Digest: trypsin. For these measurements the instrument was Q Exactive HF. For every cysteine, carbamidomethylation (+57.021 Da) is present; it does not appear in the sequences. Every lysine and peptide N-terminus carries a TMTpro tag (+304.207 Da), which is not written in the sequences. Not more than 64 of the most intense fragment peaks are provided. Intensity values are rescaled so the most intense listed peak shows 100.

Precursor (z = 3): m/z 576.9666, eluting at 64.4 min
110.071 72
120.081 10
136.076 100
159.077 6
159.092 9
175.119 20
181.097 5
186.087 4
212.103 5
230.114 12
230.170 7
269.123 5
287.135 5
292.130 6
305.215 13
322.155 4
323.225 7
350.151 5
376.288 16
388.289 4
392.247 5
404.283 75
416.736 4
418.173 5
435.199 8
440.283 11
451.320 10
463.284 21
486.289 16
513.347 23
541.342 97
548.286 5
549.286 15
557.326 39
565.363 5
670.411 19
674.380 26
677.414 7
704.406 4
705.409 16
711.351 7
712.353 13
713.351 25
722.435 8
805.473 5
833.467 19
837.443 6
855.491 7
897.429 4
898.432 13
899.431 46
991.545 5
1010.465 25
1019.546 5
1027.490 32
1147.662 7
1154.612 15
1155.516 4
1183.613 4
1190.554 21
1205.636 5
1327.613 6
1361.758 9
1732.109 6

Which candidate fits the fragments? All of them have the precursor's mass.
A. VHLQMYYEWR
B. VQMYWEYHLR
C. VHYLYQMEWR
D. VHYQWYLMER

VHYQWYLMER, choice D. Matched b and y ion counts: 3 for A, 2 for B, 4 for C and 9 for D.

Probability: 0.99
Peaks accounted for:
* 110.071 = imm H
* 136.076 = imm Y
* 159.092 = imm W
* 175.119 = y1
* 287.135 = y2-NH3
* 292.130 = int. YQ
* 305.215 = whole tag
* 322.155 = int. WY-CO
* 350.151 = int. WY
* 376.288 = a1
* 404.283 = b1
* 416.736 = b4 2+
* 418.173 = y3-NH3
* 435.199 = y3
* 513.347 = a2
* 541.342 = b2
* 548.286 = y4
* 704.406 = b3
* 711.351 = y5
* 897.429 = y6